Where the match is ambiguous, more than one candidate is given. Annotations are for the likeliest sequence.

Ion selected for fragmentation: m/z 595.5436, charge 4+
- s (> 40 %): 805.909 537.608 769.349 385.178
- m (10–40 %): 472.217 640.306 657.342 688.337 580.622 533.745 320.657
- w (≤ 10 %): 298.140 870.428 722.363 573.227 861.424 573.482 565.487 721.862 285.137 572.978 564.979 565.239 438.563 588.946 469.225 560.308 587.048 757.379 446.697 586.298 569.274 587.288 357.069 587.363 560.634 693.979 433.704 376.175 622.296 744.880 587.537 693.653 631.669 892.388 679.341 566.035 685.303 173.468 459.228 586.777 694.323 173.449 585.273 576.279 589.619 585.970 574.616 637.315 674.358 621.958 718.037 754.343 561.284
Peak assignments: y14^2 805.91, y14^3 537.61, b7 769.35, b7^2 385.18, b4 472.22, b6 640.31, y11^2 657.34, y15^3 580.62, b10^2 533.75, b6^2 320.66, int. EPA 298.14, y15^2 870.43, y12^2+i 722.36, y15-H2O^2 861.42, y12^2 721.86, b5^2 285.14, y11^3 438.56, b9^2 469.23, y13^2 757.38, b5 569.27, b8^2 433.70, b7-H2O^2 376.18, b6-H2O 622.30
Likeliest peptide: RGEEPAEPAEPEPTEAWKVEK (prob. 0.90)
Share of listed intensity explained: 80% | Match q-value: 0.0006 | Protein: Protein 4.1 (Epb41, P48193) | Organism: Mus musculus

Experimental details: Organism(s): Mus musculus. Synaptosomes/microsomes isolated by sucrose-gradient centrifugation, cross-linked with 1 mM DSSO, reduced, alkylated, Lys-C/trypsin digested, SCX fractionated; C18 reversed-phase LC on Orbitrap with CID-MS2-MS3-ETD-MS2 acquisition. Sample conditions: run type: fraction series; strain: C57BL/6; material: cerebellum; extract: synaptosome fraction; treatment: DSSO cross-linking; fraction: SCX fraction 18. Peptides were generated by digestion with trypsin. Precursors were fragmented using CID; instrument: LTQ Orbitrap Elite.